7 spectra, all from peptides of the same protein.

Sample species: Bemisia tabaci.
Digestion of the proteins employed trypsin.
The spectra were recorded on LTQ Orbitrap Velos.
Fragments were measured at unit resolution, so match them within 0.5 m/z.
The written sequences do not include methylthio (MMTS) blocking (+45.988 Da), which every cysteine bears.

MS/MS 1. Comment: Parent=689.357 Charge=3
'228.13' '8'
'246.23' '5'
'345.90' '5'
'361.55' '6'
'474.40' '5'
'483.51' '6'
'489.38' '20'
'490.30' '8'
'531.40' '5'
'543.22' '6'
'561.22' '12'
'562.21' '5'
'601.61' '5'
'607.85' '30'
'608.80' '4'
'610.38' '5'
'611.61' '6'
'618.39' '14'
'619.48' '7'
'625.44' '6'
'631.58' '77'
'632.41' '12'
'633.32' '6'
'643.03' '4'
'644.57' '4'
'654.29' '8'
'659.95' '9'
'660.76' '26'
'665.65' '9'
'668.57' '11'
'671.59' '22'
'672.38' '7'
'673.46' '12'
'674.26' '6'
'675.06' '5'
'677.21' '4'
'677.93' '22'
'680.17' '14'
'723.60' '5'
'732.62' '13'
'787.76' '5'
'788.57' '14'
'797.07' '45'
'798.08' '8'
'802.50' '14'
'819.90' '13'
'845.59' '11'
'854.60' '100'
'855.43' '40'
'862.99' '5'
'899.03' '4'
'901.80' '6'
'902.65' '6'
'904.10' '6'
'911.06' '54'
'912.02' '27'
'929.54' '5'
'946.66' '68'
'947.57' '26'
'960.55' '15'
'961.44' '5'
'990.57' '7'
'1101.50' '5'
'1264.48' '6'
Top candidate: SSALDEQLKEYIAEWRK [0.99]
Assigned peaks:
'228.13' '8' = b3-H2O
'246.23' '5' = b3
'345.90' '5' = unknown
'361.55' '6' = unknown
'474.40' '5' = b5
'483.51' '6' = y7 2+
'489.38' '20' = y3
'490.30' '8' = y3 M+1
'531.40' '5' = unknown
'543.22' '6' = unknown
'561.22' '12' = unknown
'562.21' '5' = unknown
'601.61' '5' = unknown
'607.85' '30' = y14 3+
'608.80' '4' = unknown
'610.38' '5' = unknown
'611.61' '6' = unknown
'618.39' '14' = y4
'619.48' '7' = y4 M+1
'625.44' '6' = unknown
'631.58' '77' = y15 3+
'632.41' '12' = unknown
'633.32' '6' = unknown
'643.03' '4' = unknown
'644.57' '4' = unknown
'654.29' '8' = unknown
'659.95' '9' = unknown
'660.76' '26' = y16 3+
'665.65' '9' = unknown
'668.57' '11' = y10 2+
'671.59' '22' = unknown
'672.38' '7' = unknown
'673.46' '12' = unknown
'674.26' '6' = unknown
'675.06' '5' = unknown
'677.21' '4' = unknown
'677.93' '22' = unknown
'680.17' '14' = unknown
'723.60' '5' = unknown
'732.62' '13' = y11 2+
'787.76' '5' = unknown
'788.57' '14' = unknown
'797.07' '45' = y12 2+
'798.08' '8' = unknown
'802.50' '14' = y6
'819.90' '13' = unknown
'845.59' '11' = y13-H2O 2+
'854.60' '100' = y13 2+
'855.43' '40' = unknown
'862.99' '5' = unknown
'899.03' '4' = unknown
'901.80' '6' = unknown
'902.65' '6' = unknown
'904.10' '6' = unknown
'911.06' '54' = y14 2+
'912.02' '27' = unknown
'929.54' '5' = unknown
'946.66' '68' = y15 2+
'947.57' '26' = unknown
'960.55' '15' = b16 2+
'961.44' '5' = unknown
'990.57' '7' = unknown
'1101.50' '5' = b10
'1264.48' '6' = b11

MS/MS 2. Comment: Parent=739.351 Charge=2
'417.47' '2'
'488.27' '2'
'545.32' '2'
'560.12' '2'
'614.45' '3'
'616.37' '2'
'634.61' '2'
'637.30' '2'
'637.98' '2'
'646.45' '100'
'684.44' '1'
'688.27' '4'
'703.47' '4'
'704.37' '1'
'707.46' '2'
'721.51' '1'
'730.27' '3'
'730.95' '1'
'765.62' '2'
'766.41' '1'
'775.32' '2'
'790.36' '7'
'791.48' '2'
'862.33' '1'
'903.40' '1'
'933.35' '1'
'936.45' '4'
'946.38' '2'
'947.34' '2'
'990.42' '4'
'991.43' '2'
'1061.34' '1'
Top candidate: ADPGM[+15.9949]SLSSAQLER [0.98]
Assigned peaks:
'417.47' '2' = unknown
'488.27' '2' = unknown
'545.32' '2' = unknown
'560.12' '2' = unknown
'614.45' '3' = unknown
'616.37' '2' = unknown
'634.61' '2' = unknown
'637.30' '2' = y12-H2O 2+
'637.98' '2' = unknown
'646.45' '100' = y12 2+
'684.44' '1' = unknown
'688.27' '4' = b7
'703.47' '4' = y6
'704.37' '1' = y6 M+1
'707.46' '2' = unknown
'721.51' '1' = unknown
'730.27' '3' = p-H2O 2+
'730.95' '1' = unknown
'765.62' '2' = unknown
'766.41' '1' = unknown
'775.32' '2' = unknown
'790.36' '7' = y7
'791.48' '2' = y7 M+1
'862.33' '1' = unknown
'903.40' '1' = unknown
'933.35' '1' = unknown
'936.45' '4' = unknown
'946.38' '2' = unknown
'947.34' '2' = unknown
'990.42' '4' = y9
'991.43' '2' = y9 M+1
'1061.34' '1' = unknown

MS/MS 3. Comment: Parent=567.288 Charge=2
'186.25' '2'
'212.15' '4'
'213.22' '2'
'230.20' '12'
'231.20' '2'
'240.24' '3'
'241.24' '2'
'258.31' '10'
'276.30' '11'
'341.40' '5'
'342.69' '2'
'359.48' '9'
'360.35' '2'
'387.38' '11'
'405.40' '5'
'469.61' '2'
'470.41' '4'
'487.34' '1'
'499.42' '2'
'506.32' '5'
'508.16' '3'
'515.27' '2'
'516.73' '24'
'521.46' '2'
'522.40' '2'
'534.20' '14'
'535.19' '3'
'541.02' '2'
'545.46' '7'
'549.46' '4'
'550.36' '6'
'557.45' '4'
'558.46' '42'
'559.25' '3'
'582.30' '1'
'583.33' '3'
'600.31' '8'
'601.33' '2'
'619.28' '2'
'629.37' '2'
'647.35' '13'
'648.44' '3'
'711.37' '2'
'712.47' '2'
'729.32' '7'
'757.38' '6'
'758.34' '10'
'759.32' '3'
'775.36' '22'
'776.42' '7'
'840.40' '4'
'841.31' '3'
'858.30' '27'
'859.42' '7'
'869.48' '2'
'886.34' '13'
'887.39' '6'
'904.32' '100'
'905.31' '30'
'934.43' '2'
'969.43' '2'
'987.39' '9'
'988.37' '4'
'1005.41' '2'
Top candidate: TKEQIEEEK [0.99]
Assigned peaks:
'186.25' '2' = unknown
'212.15' '4' = b2-H2O
'213.22' '2' = unknown
'230.20' '12' = b2
'231.20' '2' = unknown
'240.24' '3' = unknown
'241.24' '2' = unknown
'258.31' '10' = unknown
'276.30' '11' = y2
'341.40' '5' = unknown
'342.69' '2' = unknown
'359.48' '9' = unknown
'360.35' '2' = unknown
'387.38' '11' = unknown
'405.40' '5' = unknown
'469.61' '2' = unknown
'470.41' '4' = unknown
'487.34' '1' = unknown
'499.42' '2' = unknown
'506.32' '5' = unknown
'508.16' '3' = unknown
'515.27' '2' = unknown
'516.73' '24' = y8 2+
'521.46' '2' = unknown
'522.40' '2' = unknown
'534.20' '14' = y4
'535.19' '3' = y4 M+1
'541.02' '2' = unknown
'545.46' '7' = unknown
'549.46' '4' = unknown
'550.36' '6' = unknown
'557.45' '4' = unknown
'558.46' '42' = p-H2O 2+
'559.25' '3' = unknown
'582.30' '1' = unknown
'583.33' '3' = b5-NH3
'600.31' '8' = b5
'601.33' '2' = b5 M+1
'619.28' '2' = unknown
'629.37' '2' = unknown
'647.35' '13' = y5
'648.44' '3' = y5 M+1
'711.37' '2' = b6-H2O
'712.47' '2' = unknown
'729.32' '7' = b6
'757.38' '6' = y6-H2O
'758.34' '10' = y6-NH3
'759.32' '3' = y6-NH3 M+1
'775.36' '22' = y6
'776.42' '7' = y6 M+1
'840.40' '4' = b7-H2O
'841.31' '3' = unknown
'858.30' '27' = b7
'859.42' '7' = b7 M+1
'869.48' '2' = unknown
'886.34' '13' = y7-H2O
'887.39' '6' = unknown
'904.32' '100' = y7
'905.31' '30' = y7 M+1
'934.43' '2' = unknown
'969.43' '2' = unknown
'987.39' '9' = b8
'988.37' '4' = b8 M+1
'1005.41' '2' = unknown

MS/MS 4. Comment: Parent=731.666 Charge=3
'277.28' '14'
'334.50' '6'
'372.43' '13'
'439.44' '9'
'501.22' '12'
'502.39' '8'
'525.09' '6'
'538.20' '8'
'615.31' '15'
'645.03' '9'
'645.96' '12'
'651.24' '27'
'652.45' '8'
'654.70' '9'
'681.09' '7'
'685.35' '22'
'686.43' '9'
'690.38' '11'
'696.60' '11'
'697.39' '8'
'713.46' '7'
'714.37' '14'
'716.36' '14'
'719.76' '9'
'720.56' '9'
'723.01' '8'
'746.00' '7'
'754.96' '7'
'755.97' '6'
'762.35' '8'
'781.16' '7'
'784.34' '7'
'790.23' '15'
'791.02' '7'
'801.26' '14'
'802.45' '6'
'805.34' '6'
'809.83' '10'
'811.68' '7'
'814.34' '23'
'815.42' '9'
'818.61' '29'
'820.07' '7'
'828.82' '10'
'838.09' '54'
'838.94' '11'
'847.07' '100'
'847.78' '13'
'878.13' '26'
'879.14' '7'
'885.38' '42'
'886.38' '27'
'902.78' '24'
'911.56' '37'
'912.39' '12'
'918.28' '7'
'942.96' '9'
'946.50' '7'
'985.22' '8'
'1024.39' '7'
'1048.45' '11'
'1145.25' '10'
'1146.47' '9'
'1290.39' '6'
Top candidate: [-17.0265]-QLFEGGWENTYAEFVEYK [0.99]
Assigned peaks:
'277.28' '14' = unknown
'334.50' '6' = unknown
'372.43' '13' = unknown
'439.44' '9' = unknown
'501.22' '12' = b4
'502.39' '8' = unknown
'525.09' '6' = unknown
'538.20' '8' = y4
'615.31' '15' = b6
'645.03' '9' = unknown
'645.96' '12' = b11-H2O 2+
'651.24' '27' = unknown
'652.45' '8' = unknown
'654.70' '9' = b11 2+
'681.09' '7' = unknown
'685.35' '22' = y5
'686.43' '9' = y5 M+1
'690.38' '11' = b12 2+
'696.60' '11' = y11 2+
'697.39' '8' = unknown
'713.46' '7' = unknown
'714.37' '14' = unknown
'716.36' '14' = unknown
'719.76' '9' = unknown
'720.56' '9' = unknown
'723.01' '8' = unknown
'746.00' '7' = b13-H2O 2+
'754.96' '7' = b13 2+
'755.97' '6' = unknown
'762.35' '8' = unknown
'781.16' '7' = unknown
'784.34' '7' = b7-NH3
'790.23' '15' = y12 2+
'791.02' '7' = unknown
'801.26' '14' = b7
'802.45' '6' = b7 M+1
'805.34' '6' = unknown
'809.83' '10' = unknown
'811.68' '7' = unknown
'814.34' '23' = y6
'815.42' '9' = y6 M+1
'818.61' '29' = y13 2+
'820.07' '7' = unknown
'828.82' '10' = b14 2+
'838.09' '54' = y14-H2O 2+
'838.94' '11' = unknown
'847.07' '100' = y14 2+
'847.78' '13' = unknown
'878.13' '26' = b15 2+
'879.14' '7' = unknown
'885.38' '42' = y7
'886.38' '27' = y7 M+1
'902.78' '24' = unknown
'911.56' '37' = y15 2+
'912.39' '12' = unknown
'918.28' '7' = unknown
'942.96' '9' = unknown
'946.50' '7' = unknown
'985.22' '8' = y16 2+
'1024.39' '7' = b17 2+
'1048.45' '11' = y8
'1145.25' '10' = unknown
'1146.47' '9' = unknown
'1290.39' '6' = unknown

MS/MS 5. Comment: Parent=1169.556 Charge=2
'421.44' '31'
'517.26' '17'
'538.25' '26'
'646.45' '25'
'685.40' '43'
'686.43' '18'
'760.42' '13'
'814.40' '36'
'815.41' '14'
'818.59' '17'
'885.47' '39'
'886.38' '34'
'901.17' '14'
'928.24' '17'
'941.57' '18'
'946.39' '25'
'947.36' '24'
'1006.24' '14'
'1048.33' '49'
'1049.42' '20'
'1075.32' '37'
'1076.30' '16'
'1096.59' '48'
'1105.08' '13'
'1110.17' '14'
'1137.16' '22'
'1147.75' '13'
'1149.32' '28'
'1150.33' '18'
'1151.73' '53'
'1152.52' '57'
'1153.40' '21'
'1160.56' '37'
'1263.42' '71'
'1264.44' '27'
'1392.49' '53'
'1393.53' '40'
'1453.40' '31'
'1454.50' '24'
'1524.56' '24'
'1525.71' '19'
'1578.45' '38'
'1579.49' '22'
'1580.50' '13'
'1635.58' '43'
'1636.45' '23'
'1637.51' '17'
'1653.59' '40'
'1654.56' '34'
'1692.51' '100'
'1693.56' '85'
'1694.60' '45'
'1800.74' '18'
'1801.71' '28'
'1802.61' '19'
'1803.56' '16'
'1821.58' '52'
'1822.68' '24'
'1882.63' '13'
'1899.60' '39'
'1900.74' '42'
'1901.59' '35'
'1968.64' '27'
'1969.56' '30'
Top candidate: KQLFEGGWENTYAEFVEYK [0.99]
Assigned peaks:
'421.44' '31' = unknown
'517.26' '17' = b4
'538.25' '26' = y4
'646.45' '25' = b5
'685.40' '43' = y5
'686.43' '18' = y5 M+1
'760.42' '13' = b7
'814.40' '36' = y6
'815.41' '14' = y6 M+1
'818.59' '17' = unknown
'885.47' '39' = y7
'886.38' '34' = unknown
'901.17' '14' = unknown
'928.24' '17' = b8-H2O
'941.57' '18' = unknown
'946.39' '25' = b8
'947.36' '24' = unknown
'1006.24' '14' = unknown
'1048.33' '49' = y8
'1049.42' '20' = y8 M+1
'1075.32' '37' = b9
'1076.30' '16' = b9 M+1
'1096.59' '48' = b18 2+ or y18-H2O 2+
'1105.08' '13' = unknown
'1110.17' '14' = unknown
'1137.16' '22' = unknown
'1147.75' '13' = unknown
'1149.32' '28' = y9
'1150.33' '18' = y9 M+1
'1151.73' '53' = unknown
'1152.52' '57' = unknown
'1153.40' '21' = unknown
'1160.56' '37' = p-H2O 2+
'1263.42' '71' = y10
'1264.44' '27' = y10 M+1
'1392.49' '53' = y11
'1393.53' '40' = y11 M+1
'1453.40' '31' = b12
'1454.50' '24' = b12 M+1
'1524.56' '24' = b13
'1525.71' '19' = b13 M+1
'1578.45' '38' = y12
'1579.49' '22' = y12 M+1
'1580.50' '13' = unknown
'1635.58' '43' = y13
'1636.45' '23' = y13 M+1
'1637.51' '17' = unknown
'1653.59' '40' = b14
'1654.56' '34' = b14 M+1
'1692.51' '100' = y14
'1693.56' '85' = y14 M+1
'1694.60' '45' = unknown
'1800.74' '18' = b15
'1801.71' '28' = unknown
'1802.61' '19' = unknown
'1803.56' '16' = unknown
'1821.58' '52' = y15
'1822.68' '24' = y15 M+1
'1882.63' '13' = b16-NH3
'1899.60' '39' = b16
'1900.74' '42' = b16 M+1
'1901.59' '35' = unknown
'1968.64' '27' = y16
'1969.56' '30' = y16 M+1

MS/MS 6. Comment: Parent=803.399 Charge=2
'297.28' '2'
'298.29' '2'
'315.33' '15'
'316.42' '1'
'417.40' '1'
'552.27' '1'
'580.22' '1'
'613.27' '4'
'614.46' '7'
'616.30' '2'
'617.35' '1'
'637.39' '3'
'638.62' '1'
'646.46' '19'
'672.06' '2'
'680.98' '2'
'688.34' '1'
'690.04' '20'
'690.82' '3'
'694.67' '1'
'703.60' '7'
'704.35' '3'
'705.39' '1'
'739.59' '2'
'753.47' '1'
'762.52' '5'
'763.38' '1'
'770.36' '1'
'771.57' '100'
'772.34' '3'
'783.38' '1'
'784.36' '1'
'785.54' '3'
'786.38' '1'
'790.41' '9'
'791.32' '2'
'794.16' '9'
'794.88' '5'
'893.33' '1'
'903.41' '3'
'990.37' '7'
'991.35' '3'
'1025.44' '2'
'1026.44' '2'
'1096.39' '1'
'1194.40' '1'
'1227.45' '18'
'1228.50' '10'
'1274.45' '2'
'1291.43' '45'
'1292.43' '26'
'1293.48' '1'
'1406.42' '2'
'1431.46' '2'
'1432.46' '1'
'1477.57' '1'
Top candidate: KADPGM[+15.9949]SLSSAQLER [0.99]
Assigned peaks:
'297.28' '2' = b3-H2O
'298.29' '2' = b3-NH3
'315.33' '15' = b3
'316.42' '1' = unknown
'417.40' '1' = unknown
'552.27' '1' = unknown
'580.22' '1' = unknown
'613.27' '4' = unknown
'614.46' '7' = unknown
'616.30' '2' = unknown
'617.35' '1' = unknown
'637.39' '3' = y12-H2O 2+
'638.62' '1' = unknown
'646.46' '19' = y12 2+
'672.06' '2' = unknown
'680.98' '2' = unknown
'688.34' '1' = unknown
'690.04' '20' = unknown
'690.82' '3' = unknown
'694.67' '1' = unknown
'703.60' '7' = unknown
'704.35' '3' = unknown
'705.39' '1' = unknown
'739.59' '2' = unknown
'753.47' '1' = unknown
'762.52' '5' = unknown
'763.38' '1' = unknown
'770.36' '1' = unknown
'771.57' '100' = unknown
'772.34' '3' = unknown
'783.38' '1' = unknown
'784.36' '1' = unknown
'785.54' '3' = unknown
'786.38' '1' = unknown
'790.41' '9' = y7
'791.32' '2' = y7 M+1
'794.16' '9' = p-H2O 2+
'794.88' '5' = unknown
'893.33' '1' = unknown
'903.41' '3' = unknown
'990.37' '7' = unknown
'991.35' '3' = unknown
'1025.44' '2' = unknown
'1026.44' '2' = unknown
'1096.39' '1' = unknown
'1194.40' '1' = unknown
'1227.45' '18' = unknown
'1228.50' '10' = unknown
'1274.45' '2' = unknown
'1291.43' '45' = y12
'1292.43' '26' = y12 M+1
'1293.48' '1' = unknown
'1406.42' '2' = unknown
'1431.46' '2' = unknown
'1432.46' '1' = unknown
'1477.57' '1' = unknown

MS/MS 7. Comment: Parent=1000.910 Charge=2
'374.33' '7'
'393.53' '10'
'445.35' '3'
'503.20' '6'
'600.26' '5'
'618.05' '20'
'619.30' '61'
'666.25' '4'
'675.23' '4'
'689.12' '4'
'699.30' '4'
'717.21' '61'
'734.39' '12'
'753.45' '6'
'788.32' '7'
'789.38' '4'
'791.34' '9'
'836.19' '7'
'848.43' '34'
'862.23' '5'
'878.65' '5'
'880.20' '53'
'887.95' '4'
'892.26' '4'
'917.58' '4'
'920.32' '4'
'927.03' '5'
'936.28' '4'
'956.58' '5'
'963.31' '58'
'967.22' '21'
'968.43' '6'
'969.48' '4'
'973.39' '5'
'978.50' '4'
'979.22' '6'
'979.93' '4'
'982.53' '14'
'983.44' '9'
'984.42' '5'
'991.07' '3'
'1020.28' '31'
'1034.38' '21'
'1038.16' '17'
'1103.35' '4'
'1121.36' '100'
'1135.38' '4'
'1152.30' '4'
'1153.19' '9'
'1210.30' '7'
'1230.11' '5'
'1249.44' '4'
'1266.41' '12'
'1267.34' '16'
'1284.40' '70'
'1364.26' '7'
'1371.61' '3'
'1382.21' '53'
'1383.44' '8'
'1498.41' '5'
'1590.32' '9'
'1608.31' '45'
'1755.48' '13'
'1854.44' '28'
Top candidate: [+42.0106]-SDEEDVYSADGGDPEFVK [0.90]
Assigned peaks:
'374.33' '7' = unknown
'393.53' '10' = unknown
'445.35' '3' = unknown
'503.20' '6' = b4
'600.26' '5' = unknown
'618.05' '20' = b5
'619.30' '61' = y5
'666.25' '4' = unknown
'675.23' '4' = unknown
'689.12' '4' = a6
'699.30' '4' = b6-H2O
'717.21' '61' = b6
'734.39' '12' = y6
'753.45' '6' = unknown
'788.32' '7' = unknown
'789.38' '4' = unknown
'791.34' '9' = y7
'836.19' '7' = unknown
'848.43' '34' = y8
'862.23' '5' = b7-H2O
'878.65' '5' = y16 2+
'880.20' '53' = b7
'887.95' '4' = unknown
'892.26' '4' = unknown
'917.58' '4' = unknown
'920.32' '4' = unknown
'927.03' '5' = unknown
'936.28' '4' = y17 2+
'956.58' '5' = unknown
'963.31' '58' = y9
'967.22' '21' = b8
'968.43' '6' = unknown
'969.48' '4' = unknown
'973.39' '5' = unknown
'978.50' '4' = unknown
'979.22' '6' = unknown
'979.93' '4' = unknown
'982.53' '14' = unknown
'983.44' '9' = unknown
'984.42' '5' = unknown
'991.07' '3' = unknown
'1020.28' '31' = b9-H2O
'1034.38' '21' = y10
'1038.16' '17' = b9
'1103.35' '4' = y11-H2O
'1121.36' '100' = y11
'1135.38' '4' = b10-H2O
'1152.30' '4' = unknown
'1153.19' '9' = b10
'1210.30' '7' = b11
'1230.11' '5' = unknown
'1249.44' '4' = b12-H2O
'1266.41' '12' = y12-H2O
'1267.34' '16' = b12
'1284.40' '70' = y12
'1364.26' '7' = b13-H2O
'1371.61' '3' = unknown
'1382.21' '53' = b13
'1383.44' '8' = unknown
'1498.41' '5' = y14
'1590.32' '9' = b15-H2O
'1608.31' '45' = b15
'1755.48' '13' = b16
'1854.44' '28' = b17

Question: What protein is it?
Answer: Troponin T (BEMITA_LOCUS5812, A0A9P0C9B1).

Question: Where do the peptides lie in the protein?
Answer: SDEEDVYSADGGDPEFVK (2-19), SSALDEQLKEYIAEWRK (25-41), KADPGMSLSSAQLER (131-145), ADPGMSLSSAQLER (132-145), TKEQIEEEK (148-156), KQLFEGGWENTYAEFVEYK (261-279), QLFEGGWENTYAEFVEYK (262-279).

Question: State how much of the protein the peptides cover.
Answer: They account for 78 of the protein's 366 residues (21%).